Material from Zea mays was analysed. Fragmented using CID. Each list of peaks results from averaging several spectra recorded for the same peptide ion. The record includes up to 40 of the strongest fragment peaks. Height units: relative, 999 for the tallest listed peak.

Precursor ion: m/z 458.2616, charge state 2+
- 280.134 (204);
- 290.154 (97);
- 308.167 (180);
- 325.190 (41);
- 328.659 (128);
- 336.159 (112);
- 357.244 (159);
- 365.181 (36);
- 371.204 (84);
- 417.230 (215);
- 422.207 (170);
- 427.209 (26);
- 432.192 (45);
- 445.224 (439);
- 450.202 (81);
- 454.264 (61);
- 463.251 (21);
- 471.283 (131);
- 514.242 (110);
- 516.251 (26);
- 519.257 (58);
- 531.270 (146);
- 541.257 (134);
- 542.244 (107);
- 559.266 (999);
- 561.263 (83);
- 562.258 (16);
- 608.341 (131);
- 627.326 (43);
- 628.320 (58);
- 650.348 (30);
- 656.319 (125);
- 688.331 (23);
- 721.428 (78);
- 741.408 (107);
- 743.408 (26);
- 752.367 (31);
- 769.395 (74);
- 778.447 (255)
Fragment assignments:
280.13,b5(2+)
290.15,b3-18
308.17,b3
328.66,b6(2+)
357.24,y3
365.18,internal-LHN
417.23,a4
422.21,internal-GLHN
427.21,b4-18
445.22,b4
454.26,y4-17
471.28,y4
531.27,a5
541.26,b5-18
542.24,b5-17
559.27,b5
608.34,y5
628.32,a6
656.32,b6
721.43,y6
741.41,a7
752.37,b7-17
769.40,b7
778.45,y7
Suggested sequence: HGLHNPLK (99%)
Molecular formula: C41H66N14O10; Matched intensity: 84%; Stretches of unproven order: none